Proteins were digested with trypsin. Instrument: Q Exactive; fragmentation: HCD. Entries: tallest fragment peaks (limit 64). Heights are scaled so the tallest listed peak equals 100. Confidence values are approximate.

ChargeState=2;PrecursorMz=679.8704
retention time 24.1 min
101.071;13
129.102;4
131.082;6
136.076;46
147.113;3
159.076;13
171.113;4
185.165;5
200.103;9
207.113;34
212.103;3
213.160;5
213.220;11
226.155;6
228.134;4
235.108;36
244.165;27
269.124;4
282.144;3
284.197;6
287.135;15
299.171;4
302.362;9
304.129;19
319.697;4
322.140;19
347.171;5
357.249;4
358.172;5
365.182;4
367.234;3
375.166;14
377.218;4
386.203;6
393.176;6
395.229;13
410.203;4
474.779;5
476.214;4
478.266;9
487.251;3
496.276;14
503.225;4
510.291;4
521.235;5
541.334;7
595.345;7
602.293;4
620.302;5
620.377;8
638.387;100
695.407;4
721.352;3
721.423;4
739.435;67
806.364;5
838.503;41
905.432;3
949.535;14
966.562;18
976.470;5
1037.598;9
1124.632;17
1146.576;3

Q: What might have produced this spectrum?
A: YASAQVTPPSLPK, probability 99%

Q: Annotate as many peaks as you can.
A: 101.071 -> Q immonium | 129.102 -> y1-H2O | 131.082 -> internal AS-CO | 136.076 -> Y immonium | 147.113 -> y1 | 159.076 -> internal AS | 200.103 -> internal AQ | 207.113 -> a2 | 226.155 -> y2-H2O | 228.134 -> internal QV | 235.108 -> b2 | 244.165 -> y2 | 269.124 -> internal SAQ-H2O | 282.144 -> internal PPS | 287.135 -> internal SAQ | 299.171 -> internal AQV | 304.129 -> b3-H2O | 319.697 -> y6++ | 322.140 -> b3 | 357.249 -> y3 | 358.172 -> internal ASAQ | 365.182 -> a4 | 375.166 -> b4-H2O | 386.203 -> internal SAQV | 393.176 -> b4 | 395.229 -> internal VTPP | 474.779 -> y9-H2O++ | 503.225 -> b5-H2O | 521.235 -> b5 | 541.334 -> y5 | 602.293 -> b6-H2O | 620.302 -> b6 | 620.377 -> y6-H2O | 638.387 -> y6 | 721.352 -> b7 | 721.423 -> y7-H2O | 739.435 -> y7 | 838.503 -> y8 | 949.535 -> y9-NH3 | 966.562 -> y9 | 1037.598 -> y10 | 1124.632 -> y11

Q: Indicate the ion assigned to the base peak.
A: The annotation at m/z 638.387 is y6, which stands for the last 6 residues (PPSLPK), charge 1+.

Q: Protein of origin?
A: IcmX protein (icmX, Q6QFE1), residues 285 to 297 (shared; other genes: 3).